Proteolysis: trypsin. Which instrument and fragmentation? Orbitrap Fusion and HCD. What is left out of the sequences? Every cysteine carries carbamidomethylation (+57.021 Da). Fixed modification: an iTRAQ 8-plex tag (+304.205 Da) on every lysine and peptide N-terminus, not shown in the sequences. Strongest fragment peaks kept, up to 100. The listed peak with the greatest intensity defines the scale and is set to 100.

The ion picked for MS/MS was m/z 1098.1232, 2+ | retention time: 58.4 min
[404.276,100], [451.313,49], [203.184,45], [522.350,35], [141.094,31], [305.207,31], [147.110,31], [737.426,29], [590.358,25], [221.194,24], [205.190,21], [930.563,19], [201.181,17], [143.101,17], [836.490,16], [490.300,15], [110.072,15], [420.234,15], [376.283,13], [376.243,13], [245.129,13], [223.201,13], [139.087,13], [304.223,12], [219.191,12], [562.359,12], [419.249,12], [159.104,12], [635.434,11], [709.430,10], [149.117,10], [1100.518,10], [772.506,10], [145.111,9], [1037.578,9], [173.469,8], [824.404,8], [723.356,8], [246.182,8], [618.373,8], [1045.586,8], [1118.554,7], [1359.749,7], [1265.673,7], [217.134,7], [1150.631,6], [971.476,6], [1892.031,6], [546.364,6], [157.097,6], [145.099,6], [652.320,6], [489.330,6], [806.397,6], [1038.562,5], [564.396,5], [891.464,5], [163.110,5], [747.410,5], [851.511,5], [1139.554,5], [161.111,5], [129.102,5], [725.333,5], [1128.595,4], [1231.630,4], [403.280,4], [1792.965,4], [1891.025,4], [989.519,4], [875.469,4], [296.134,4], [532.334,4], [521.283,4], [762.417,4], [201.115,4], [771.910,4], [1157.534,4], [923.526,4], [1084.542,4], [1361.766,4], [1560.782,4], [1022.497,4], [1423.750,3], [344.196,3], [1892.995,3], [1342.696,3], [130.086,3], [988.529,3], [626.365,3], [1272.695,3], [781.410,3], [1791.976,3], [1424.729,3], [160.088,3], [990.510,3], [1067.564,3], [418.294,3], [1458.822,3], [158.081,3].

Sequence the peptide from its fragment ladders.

The precursor is at m/z 1098.1232, its charge is 2+, and its neutral mass is 2194.232 Da.

y ions, from the C-terminus, starting at water plus a proton (19.018):
y1 451.313: +432.295 = K(+304.21)
y2 522.350: +71.037 = A
y3 635.434: +113.084 = L/I
y4 772.506: +137.072 = H
y6 930.563: +158.057 = a gap that fits A + S, or G + T (order open)
y7 1045.586: +115.023 = D
y(n) 1359.749: +314.163 = an open gap
y(n) 1458.822: +99.073 = V
y(n) 1791.976: +333.154 = a gap that fits F + W (order open)
Going from the last y ion to the whole peptide (MH+): 403.26 = V with the terminal +304.21

Reading the b ions from the N-terminus, with a proton (1.007) as the start:
b1 404.276: +403.269 = V with the terminal +304.21
b2 590.358: +186.082 = W
b3 737.426: +147.068 = F
b4 836.490: +99.064 = V
b5 923.526: +87.036 = S
b6 1037.578: +114.052 = N
b8 1265.673: +228.095 = a gap that fits D + L/I, or E + V, or M + P, or N + N (order open)
b10 1423.750: +158.077 = a gap that fits A + S, or G + T (order open)

Joining the ladders at b 1037.578 and y 1045.586: 113.08 = L/I

Partial sequence: VWFVSNLD{158.077}HLAK. Leu and Ile weigh the same, so both are written L.

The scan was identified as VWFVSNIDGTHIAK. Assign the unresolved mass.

The gap of 158.077 is GT, calculated 158.069.
Whole peptide: calculated 2194.236 Da, measured 2194.232.

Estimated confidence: 99%
Ions assigned: [(110.072, "immonium H"), (296.134, "GTH internal"), (376.283, "a1"), (404.276, "b1"), (451.313, "y1"), (522.350, "y2"), (562.359, "a2"), (590.358, "b2"), (635.434, "y3"), (709.430, "a3"), (737.426, "b3"), (771.910, "b11-H2O 2+"), (772.506, "y4"), (836.490, "b4"), (923.526, "b5"), (930.563, "y6"), (1037.578, "b6"), (1045.586, "y7"), (1265.673, "b8"), (1359.749, "y10"), (1423.750, "b10"), (1458.822, "y11"), (1560.782, "b11"), (1791.976, "y13"), (1792.965, "y13 isotope")]